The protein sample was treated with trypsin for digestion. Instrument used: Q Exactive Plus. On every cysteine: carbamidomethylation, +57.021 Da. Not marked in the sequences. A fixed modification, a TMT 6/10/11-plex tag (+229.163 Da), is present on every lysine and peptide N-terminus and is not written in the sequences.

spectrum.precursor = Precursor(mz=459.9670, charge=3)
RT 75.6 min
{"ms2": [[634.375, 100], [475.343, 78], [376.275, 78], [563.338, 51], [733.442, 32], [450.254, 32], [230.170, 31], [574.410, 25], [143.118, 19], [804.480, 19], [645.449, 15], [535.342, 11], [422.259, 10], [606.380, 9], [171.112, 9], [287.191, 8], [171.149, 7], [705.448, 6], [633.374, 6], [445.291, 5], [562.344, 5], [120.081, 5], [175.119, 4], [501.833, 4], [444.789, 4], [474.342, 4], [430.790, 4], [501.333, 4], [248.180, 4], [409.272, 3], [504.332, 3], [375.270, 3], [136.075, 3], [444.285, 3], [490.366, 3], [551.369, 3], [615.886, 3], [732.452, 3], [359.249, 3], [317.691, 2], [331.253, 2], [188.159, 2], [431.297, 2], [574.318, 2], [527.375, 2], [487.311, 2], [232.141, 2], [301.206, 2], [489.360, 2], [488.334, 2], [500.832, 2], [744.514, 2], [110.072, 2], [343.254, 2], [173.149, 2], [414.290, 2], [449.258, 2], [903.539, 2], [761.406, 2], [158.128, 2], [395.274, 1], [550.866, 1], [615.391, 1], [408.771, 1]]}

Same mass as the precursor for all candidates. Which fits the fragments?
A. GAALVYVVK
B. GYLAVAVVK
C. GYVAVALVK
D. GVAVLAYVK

Choose B, GYLAVAVVK.

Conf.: almost certain
Matched peaks:
136.075 → Y immonium
143.118 → int AV-CO
171.112 → int AV
230.170 → cleaved tag
287.191 → b(1)
359.249 → y(1)-NH3
376.275 → y(1)
422.259 → a(2)
450.254 → b(2)
475.343 → y(2)
535.342 → a(3)
563.338 → b(3)
574.410 → y(3)
606.380 → a(4)
634.375 → b(4)
645.449 → y(4)
705.448 → a(5)
733.442 → b(5)
744.514 → y(5)
804.480 → b(6)